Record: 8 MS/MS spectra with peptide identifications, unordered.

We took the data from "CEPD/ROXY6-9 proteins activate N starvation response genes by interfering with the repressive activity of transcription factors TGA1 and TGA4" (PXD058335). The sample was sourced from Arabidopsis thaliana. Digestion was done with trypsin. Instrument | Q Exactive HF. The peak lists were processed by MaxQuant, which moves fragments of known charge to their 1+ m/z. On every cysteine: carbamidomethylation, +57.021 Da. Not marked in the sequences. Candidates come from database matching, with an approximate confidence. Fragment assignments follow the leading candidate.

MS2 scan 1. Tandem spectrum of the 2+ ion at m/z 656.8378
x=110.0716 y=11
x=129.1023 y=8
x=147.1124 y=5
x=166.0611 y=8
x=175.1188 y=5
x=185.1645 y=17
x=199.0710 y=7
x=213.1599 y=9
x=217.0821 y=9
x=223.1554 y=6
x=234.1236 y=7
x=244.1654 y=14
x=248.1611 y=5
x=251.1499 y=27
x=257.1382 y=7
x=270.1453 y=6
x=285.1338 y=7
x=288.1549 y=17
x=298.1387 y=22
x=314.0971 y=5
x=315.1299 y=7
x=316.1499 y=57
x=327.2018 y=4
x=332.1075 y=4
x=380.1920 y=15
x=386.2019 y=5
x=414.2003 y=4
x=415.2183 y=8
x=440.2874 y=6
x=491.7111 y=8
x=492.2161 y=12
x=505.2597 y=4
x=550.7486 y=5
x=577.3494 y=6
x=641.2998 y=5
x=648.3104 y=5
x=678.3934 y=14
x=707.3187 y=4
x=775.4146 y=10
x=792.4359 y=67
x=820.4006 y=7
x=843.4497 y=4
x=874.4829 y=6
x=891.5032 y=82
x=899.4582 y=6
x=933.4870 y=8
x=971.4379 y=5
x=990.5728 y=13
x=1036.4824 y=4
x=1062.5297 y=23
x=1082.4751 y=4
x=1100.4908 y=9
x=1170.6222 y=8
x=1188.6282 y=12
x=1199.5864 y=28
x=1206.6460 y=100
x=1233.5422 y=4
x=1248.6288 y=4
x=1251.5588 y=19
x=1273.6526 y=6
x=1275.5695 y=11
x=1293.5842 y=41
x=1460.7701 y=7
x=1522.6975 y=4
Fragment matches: 147.1124 [y1+] | 248.1611 [y2+] | 505.2597 [y4+] | 707.3187 [y6+] | 820.4006 [y7+] | 933.4870 [y8+] | 1062.5297 [y9+] | 1199.5864 [y10+] | 251.1499 [b2+] | 380.1920 [b3+] | 129.1023 [y1-H2O+] | 223.1554 [a2+] | 110.0716 [immonium H]
Sequence: LHEILSDQETK (99%)
Mods: none

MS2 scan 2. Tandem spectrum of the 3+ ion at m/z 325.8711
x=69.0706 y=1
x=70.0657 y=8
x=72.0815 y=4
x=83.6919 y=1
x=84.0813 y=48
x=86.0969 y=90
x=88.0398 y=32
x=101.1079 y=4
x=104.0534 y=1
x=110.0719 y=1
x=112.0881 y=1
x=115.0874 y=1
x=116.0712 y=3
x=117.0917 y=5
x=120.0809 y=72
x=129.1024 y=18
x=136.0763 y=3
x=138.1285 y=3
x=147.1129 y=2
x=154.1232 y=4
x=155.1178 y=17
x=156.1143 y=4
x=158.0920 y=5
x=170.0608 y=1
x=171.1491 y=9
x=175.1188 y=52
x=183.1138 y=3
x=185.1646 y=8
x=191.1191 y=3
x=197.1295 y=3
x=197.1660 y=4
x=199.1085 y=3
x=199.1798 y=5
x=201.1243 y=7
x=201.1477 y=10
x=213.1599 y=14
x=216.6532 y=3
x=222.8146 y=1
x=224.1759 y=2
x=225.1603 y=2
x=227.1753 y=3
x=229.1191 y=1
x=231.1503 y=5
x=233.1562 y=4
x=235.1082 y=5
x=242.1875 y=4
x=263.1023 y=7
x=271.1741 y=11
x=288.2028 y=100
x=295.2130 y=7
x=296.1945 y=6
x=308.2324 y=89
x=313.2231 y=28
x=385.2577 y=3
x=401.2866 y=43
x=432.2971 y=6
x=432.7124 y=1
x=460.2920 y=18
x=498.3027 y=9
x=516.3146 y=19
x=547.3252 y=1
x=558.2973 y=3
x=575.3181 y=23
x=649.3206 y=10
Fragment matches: 175.1188 [y1+] | 288.2028 [y2+] | 401.2866 [y3+] | 201.1477 [y3++] | 516.3146 [y4+] | 242.1875 [b2+] | 313.2231 [b3+] | 460.2920 [b4+] | 575.3181 [b5+] | 158.0920 [y1-NH3+] | 271.1741 [y2-NH3+] | 498.3027 [y4-H2O+] | 224.1759 [b2-H2O+] | 225.1603 [b2-NH3+] | 295.2130 [b3-H2O+] | 296.1945 [b3-NH3+] | 558.2973 [b5-NH3+] | 101.1079 [a1+] | 432.2971 [a4+] | 547.3252 [a5+] | 199.1798 [int LI-CO] | 201.1243 [int DL-CO] | 227.1753 [int LI] | 229.1191 [int DL] | 235.1082 [int FD-CO] | 263.1023 [int FD] | 84.0813 [immonium K-NH3] | 86.0969 [immonium L/I] | 88.0398 [immonium D] | 112.0881 [immonium R-NH3] | 120.0809 [immonium F]
Sequence: KLAFDLIR (99%)
Mods: none

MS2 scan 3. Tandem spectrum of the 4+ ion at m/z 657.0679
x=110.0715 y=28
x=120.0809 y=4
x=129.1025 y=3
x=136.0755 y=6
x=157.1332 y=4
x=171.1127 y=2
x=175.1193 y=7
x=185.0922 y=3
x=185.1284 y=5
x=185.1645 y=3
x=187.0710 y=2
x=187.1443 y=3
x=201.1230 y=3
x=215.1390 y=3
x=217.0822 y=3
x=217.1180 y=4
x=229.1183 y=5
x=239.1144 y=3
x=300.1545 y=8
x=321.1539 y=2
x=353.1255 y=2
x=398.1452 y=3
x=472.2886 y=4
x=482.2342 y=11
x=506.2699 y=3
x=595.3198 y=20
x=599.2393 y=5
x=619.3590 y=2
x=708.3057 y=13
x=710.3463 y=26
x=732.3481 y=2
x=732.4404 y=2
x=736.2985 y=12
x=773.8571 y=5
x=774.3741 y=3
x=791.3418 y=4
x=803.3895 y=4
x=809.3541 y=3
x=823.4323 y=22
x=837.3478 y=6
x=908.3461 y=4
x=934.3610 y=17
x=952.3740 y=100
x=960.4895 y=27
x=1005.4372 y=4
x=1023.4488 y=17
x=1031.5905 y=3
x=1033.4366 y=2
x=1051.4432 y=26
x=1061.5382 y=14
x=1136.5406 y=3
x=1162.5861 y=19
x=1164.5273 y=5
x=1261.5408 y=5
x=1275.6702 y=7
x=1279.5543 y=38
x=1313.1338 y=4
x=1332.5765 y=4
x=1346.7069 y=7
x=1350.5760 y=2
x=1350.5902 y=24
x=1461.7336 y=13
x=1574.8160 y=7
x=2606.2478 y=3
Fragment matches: 175.1193 [y1+] | 482.2342 [y4+] | 595.3198 [y5+] | 710.3463 [y6+] | 823.4323 [y7+] | 960.4895 [y8+] | 1061.5382 [y9+] | 1162.5861 [y10+] | 1275.6702 [y11+] | 1346.7069 [y12+] | 1461.7336 [y13+] | 1574.8160 [y14+] | 599.2393 [b5+] | 736.2985 [b6+] | 837.3478 [b7+] | 952.3740 [b8+] | 1051.4432 [b9+] | 1164.5273 [b10+] | 1279.5543 [b11+] | 1350.5902 [b12+] | 732.3481 [b13++] | 321.1539 [y2-NH3+] | 934.3610 [b8-H2O+] | 1033.4366 [b9-H2O+] | 1261.5408 [b11-H2O+] | 1332.5765 [b12-H2O+] | 773.8571 [b14-H2O++] | 708.3057 [a6+] | 809.3541 [a7+] | 1023.4488 [a9+] | 1313.1338 [precursor++] | 157.1332 [int AI-CO] | 171.1127 [int IG] | 185.1284 [int AI] | 187.0710 [int DA] | 187.1443 [int IT-CO] | 201.1230 [int LD-CO] | 215.1390 [int IT] | 217.0822 [int ES] | 229.1183 [int LD] | 239.1144 [int HT] | 300.1545 [int LDA] | 110.0715 [immonium H] | 136.0755 [immonium Y]
Sequence: [-17.0265]-QESDRHTDVLDAITTHLDIGSYR (99%)
Mods: cyclisation to pyroglutamate on the N-terminus

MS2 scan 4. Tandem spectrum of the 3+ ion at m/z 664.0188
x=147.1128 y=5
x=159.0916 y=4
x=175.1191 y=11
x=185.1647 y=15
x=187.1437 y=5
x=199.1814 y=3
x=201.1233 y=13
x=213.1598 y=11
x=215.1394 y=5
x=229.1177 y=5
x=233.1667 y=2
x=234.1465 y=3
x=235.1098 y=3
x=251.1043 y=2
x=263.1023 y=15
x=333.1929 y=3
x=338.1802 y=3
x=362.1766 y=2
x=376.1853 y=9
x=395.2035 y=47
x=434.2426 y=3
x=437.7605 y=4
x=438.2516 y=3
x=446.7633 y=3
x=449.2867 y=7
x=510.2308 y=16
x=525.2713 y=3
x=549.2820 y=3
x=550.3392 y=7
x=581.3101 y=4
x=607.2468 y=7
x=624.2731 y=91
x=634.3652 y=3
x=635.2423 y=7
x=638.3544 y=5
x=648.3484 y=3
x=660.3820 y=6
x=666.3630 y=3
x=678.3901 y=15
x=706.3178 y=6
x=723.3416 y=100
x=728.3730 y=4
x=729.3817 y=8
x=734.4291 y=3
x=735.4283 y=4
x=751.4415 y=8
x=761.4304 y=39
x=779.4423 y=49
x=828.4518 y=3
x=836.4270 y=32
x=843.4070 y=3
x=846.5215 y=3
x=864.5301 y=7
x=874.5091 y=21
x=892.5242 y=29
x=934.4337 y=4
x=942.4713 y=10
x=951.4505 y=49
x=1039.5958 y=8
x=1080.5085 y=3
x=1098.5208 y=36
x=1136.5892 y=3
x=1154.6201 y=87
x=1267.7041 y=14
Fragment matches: 175.1191 [y1+] | 338.1802 [y2+] | 395.2035 [y3+] | 510.2308 [y4+] | 624.2731 [y5+] | 723.3416 [y6+] | 362.1766 [y6++] | 836.4270 [y7+] | 951.4505 [y8+] | 1098.5208 [y9+] | 213.1598 [b2+] | 449.2867 [b4+] | 550.3392 [b5+] | 678.3901 [b6+] | 779.4423 [b7+] | 892.5242 [b8+] | 446.7633 [b8++] | 1039.5958 [b9+] | 1154.6201 [b10+] | 1267.7041 [b11+] | 607.2468 [y5-NH3+] | 706.3178 [y6-NH3+] | 934.4337 [y8-NH3+] | 1080.5085 [y9-H2O+] | 660.3820 [b6-H2O+] | 761.4304 [b7-H2O+] | 874.5091 [b8-H2O+] | 437.7605 [b8-H2O++] | 438.2516 [b8-NH3++] | 185.1647 [a2+] | 751.4415 [a7+] | 864.5301 [a8+] | 187.1437 [int TL-CO] | 201.1233 [int DI-CO] | 215.1394 [int TL] | 229.1177 [int DI] | 235.1098 [int FD-CO] | 263.1023 [int FD] | 376.1853 [int LFD]
Sequence: IVVHTQTLFDIVNDGYR (99%)
Mods: none

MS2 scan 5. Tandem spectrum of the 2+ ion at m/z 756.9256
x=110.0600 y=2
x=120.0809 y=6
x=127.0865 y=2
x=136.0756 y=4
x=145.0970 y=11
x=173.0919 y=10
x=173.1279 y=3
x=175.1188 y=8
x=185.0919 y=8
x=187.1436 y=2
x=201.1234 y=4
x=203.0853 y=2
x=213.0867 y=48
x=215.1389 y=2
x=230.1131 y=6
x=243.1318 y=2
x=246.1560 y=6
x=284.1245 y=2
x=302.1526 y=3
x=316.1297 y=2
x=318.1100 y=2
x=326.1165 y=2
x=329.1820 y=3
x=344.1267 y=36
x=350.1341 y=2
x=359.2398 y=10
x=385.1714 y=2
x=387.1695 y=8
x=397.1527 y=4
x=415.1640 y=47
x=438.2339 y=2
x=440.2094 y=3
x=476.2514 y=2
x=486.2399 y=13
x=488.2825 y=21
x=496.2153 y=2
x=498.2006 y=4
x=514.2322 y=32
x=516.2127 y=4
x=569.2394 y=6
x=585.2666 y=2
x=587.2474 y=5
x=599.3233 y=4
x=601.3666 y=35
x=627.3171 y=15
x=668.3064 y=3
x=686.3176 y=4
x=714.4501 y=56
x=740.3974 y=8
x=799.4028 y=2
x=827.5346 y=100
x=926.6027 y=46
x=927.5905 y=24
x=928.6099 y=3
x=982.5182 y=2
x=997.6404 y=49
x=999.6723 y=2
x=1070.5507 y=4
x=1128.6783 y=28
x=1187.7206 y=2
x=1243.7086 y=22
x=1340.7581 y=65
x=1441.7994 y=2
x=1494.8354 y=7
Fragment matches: 175.1188 [y1+] | 246.1560 [y2+] | 359.2398 [y3+] | 488.2825 [y4+] | 601.3666 [y5+] | 714.4501 [y6+] | 827.5346 [y7+] | 926.6027 [y8+] | 997.6404 [y9+] | 1128.6783 [y10+] | 1243.7086 [y11+] | 1340.7581 [y12+] | 1441.7994 [y13+] | 173.0919 [b2+] | 385.1714 [b4+] | 516.2127 [b5+] | 587.2474 [b6+] | 686.3176 [b7+] | 799.4028 [b8+] | 498.2006 [b5-H2O+] | 569.2394 [b6-H2O+] | 668.3064 [b7-H2O+] | 145.0970 [a2+] | 185.0919 [int PD-CO] | 203.0853 [int MA] | 213.0867 [int PD] | 215.1389 [int LE-CO] | 243.1318 [int LE] | 302.1526 [int MAV] | 318.1100 [int DMA] | 344.1267 [int PDM] | 415.1640 [int PDMA] | 514.2322 [int PDMAV] | 627.3171 [int PDMAVI]
Sequence: ATPDMAVILLEIAR (99%)
Mods: none

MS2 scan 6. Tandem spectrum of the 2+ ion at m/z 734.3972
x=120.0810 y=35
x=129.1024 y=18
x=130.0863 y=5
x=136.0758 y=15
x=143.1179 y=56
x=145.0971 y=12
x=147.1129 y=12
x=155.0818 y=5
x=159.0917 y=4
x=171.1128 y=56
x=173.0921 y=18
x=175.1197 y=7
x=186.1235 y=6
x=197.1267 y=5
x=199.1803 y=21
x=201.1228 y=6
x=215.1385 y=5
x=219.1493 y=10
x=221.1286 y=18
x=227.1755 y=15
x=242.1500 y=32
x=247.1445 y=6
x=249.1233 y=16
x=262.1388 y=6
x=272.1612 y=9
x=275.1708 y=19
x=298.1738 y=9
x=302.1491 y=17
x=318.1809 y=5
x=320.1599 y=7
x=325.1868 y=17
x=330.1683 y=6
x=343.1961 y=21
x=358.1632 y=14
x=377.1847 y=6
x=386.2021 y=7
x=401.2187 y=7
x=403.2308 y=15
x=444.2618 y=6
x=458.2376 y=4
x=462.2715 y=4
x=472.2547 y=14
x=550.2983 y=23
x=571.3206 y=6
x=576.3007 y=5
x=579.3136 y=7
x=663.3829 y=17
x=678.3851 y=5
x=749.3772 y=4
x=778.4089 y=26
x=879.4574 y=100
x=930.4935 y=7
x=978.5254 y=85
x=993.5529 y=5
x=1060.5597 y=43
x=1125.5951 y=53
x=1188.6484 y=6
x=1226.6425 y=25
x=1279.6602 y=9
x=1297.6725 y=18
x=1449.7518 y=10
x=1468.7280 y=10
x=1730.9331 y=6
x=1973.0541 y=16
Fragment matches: 147.1129 [y1+] | 275.1708 [y3+] | 403.2308 [y4+] | 550.2983 [y5+] | 663.3829 [y6+] | 778.4089 [y7+] | 879.4574 [y8+] | 978.5254 [y9+] | 1125.5951 [y10+] | 1226.6425 [y11+] | 1297.6725 [y12+] | 171.1128 [b2+] | 242.1500 [b3+] | 343.1961 [b4+] | 129.1024 [y1-H2O+] | 130.0863 [y1-NH3+] | 201.1228 [y2-NH3+] | 386.2021 [y4-NH3+] | 1279.6602 [y12-H2O+] | 325.1868 [b4-H2O+] | 472.2547 [b5-H2O+] | 571.3206 [b6-H2O+] | 143.1179 [a2+] | 145.0971 [int AT-CO] | 155.0818 [int AT-H2O] | 173.0921 [int AT] | 219.1493 [int FV-CO] | 221.1286 [int TF-CO] | 247.1445 [int FV] | 249.1233 [int TF] | 302.1491 [int ATF-H2O] | 320.1599 [int ATF] | 330.1683 [int TDL] | 120.0810 [immonium F]
Sequence: GIATFVTDLFQGAK (99%)
Mods: none

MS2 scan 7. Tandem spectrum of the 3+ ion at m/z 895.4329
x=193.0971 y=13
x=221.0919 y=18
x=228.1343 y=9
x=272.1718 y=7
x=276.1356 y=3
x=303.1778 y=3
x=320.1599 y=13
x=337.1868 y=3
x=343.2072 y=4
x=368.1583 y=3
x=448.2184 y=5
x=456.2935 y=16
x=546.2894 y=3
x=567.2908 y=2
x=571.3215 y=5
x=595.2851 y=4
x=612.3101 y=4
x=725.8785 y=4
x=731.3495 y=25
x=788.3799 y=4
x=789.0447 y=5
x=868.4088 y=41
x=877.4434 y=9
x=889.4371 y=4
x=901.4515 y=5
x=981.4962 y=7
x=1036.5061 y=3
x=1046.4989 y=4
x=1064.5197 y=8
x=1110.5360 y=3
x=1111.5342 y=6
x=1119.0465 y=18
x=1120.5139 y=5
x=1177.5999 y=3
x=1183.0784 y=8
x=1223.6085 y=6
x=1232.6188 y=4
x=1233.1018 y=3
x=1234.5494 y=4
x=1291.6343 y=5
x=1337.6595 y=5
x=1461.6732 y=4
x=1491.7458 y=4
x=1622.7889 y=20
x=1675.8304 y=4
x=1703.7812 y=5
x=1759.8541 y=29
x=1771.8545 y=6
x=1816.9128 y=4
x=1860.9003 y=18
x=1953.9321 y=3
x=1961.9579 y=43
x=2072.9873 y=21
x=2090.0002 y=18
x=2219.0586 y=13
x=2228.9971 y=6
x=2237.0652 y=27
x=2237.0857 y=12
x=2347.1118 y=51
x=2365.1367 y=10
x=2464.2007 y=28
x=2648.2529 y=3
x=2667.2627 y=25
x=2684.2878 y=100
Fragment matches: 272.1718 [y2+] | 343.2072 [y3+] | 456.2935 [y4+] | 571.3215 [y5+] | 731.3495 [y6+] | 868.4088 [y7+] | 981.4962 [y8+] | 1110.5360 [y9+] | 1223.6085 [y10+] | 612.3101 [y10++] | 1337.6595 [y11+] | 725.8785 [y12++] | 1622.7889 [y14+] | 1759.8541 [y15+] | 1860.9003 [y16+] | 1961.9579 [y17+] | 2090.0002 [y18+] | 2237.0857 [y19+] | 1119.0465 [y19++] | 2365.1367 [y20+] | 1183.0784 [y20++] | 789.0447 [y20+++] | 2464.2007 [y21+] | 1232.6188 [y21++] | 221.0919 [b2+] | 320.1599 [b3+] | 448.2184 [b4+] | 595.2851 [b5+] | 1234.5494 [b11+] | 1461.6732 [b13+] | 1703.7812 [b15+] | 1816.9128 [b16+] | 1953.9321 [b17+] | 2228.9971 [b19+] | 2072.9873 [y18-NH3+] | 1036.5061 [y18-H2O++] | 2219.0586 [y19-H2O+] | 2347.1118 [y20-H2O+] | 193.0971 [a2+] | 567.2908 [a5+] | 889.4371 [precursor-H2O+++] | 2684.2878 [precursor+] | 228.1343 [int VQ] | 276.1356 [int QF]
Sequence: GYVQFQTTHGDLNIELHCDIAPR (99%)
Mods: only the fixed ones

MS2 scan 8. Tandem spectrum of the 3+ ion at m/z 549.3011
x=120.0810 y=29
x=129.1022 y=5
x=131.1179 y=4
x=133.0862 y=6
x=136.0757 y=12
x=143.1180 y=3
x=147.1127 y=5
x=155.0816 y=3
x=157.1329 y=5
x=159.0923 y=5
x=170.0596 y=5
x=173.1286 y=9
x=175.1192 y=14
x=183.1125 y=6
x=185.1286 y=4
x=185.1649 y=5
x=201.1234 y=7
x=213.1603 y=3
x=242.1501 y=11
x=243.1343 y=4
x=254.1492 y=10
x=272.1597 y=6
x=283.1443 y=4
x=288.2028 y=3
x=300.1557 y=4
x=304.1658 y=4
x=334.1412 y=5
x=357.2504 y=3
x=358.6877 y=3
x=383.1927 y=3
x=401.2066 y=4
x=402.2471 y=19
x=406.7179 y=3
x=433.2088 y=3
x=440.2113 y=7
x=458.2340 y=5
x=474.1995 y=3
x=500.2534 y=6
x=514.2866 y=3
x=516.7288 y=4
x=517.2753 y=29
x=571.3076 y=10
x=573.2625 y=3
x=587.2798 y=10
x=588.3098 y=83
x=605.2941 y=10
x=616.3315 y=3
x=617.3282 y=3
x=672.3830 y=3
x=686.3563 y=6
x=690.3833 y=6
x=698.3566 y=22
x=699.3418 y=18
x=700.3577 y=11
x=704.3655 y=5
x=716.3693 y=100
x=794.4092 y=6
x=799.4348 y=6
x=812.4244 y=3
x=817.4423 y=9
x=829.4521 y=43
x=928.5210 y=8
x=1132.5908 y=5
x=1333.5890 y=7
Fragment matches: 175.1192 [y1+] | 288.2028 [y2+] | 402.2471 [y3+] | 517.2753 [y4+] | 588.3098 [y5+] | 716.3693 [y6+] | 358.6877 [y6++] | 829.4521 [y7+] | 928.5210 [y8+] | 201.1234 [b2+] | 272.1597 [b3+] | 514.2866 [b5+] | 571.3076 [b6+] | 817.4423 [b8+] | 698.3566 [y6-H2O+] | 699.3418 [y6-NH3+] | 812.4244 [y7-NH3+] | 406.7179 [y7-NH3++] | 183.1125 [b2-H2O+] | 254.1492 [b3-H2O+] | 799.4348 [b8-H2O+] | 173.1286 [a2+] | 157.1329 [int AL-CO] | 185.1286 [int AL] | 185.1649 [int VL-CO] | 213.1603 [int VL] | 242.1501 [int LQ] | 243.1343 [int LE] | 300.1557 [int LEG] | 304.1658 [int GFV] | 334.1412 [int EGF] | 433.2088 [int EGFV] | 120.0810 [immonium F]
Sequence: LSALEGFVLQADNLR (99%)
Mods: none